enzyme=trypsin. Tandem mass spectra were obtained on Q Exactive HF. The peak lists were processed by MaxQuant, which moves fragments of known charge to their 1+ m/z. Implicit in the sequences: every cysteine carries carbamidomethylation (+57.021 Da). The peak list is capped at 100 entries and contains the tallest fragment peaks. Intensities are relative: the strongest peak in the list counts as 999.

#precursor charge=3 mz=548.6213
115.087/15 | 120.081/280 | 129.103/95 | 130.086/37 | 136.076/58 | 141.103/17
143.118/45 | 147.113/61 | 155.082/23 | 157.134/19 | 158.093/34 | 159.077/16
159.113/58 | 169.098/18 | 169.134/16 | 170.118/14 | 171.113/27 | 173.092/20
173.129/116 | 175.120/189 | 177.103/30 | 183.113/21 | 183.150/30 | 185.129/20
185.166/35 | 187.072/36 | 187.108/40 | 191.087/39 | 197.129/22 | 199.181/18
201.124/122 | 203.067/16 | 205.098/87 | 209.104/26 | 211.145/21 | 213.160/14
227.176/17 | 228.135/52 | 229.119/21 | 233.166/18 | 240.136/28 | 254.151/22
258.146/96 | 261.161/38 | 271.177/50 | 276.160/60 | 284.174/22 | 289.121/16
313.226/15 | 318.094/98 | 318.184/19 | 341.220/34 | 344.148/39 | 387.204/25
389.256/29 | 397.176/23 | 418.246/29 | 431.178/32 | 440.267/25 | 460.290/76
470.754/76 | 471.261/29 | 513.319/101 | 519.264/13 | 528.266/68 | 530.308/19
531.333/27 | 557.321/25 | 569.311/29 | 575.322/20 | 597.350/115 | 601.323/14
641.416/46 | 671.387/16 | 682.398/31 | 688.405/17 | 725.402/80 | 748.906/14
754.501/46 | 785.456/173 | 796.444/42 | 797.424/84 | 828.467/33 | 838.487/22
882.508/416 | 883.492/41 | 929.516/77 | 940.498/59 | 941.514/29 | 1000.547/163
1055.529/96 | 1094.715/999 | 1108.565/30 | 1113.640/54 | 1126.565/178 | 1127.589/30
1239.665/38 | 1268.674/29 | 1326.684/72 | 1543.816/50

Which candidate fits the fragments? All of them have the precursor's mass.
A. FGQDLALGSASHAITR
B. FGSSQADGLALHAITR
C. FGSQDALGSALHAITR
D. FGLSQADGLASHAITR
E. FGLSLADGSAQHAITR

FGLSLADGSAQHAITR, labeled E.

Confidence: high
Peak labels: 120.081: imm. F, 158.093: y1-NH3, 175.120: y1, 177.103: a2, 205.098: b2, 240.136: int(GLS-H2O), 258.146: int(GLS), 318.184: b3, 387.204: b4-H2O, 389.256: y3, 460.290: y4, 470.754: y9^2+, 519.264: y10-H2O^2+, 528.266: y10^2+, 597.350: y5, 725.402: y6, 748.906: y15^2+, 796.444: y7, 883.492: y8, 940.498: y9, 1055.529: y10, 1108.565: y11-H2O, 1126.565: y11, 1239.665: y12, 1326.684: y13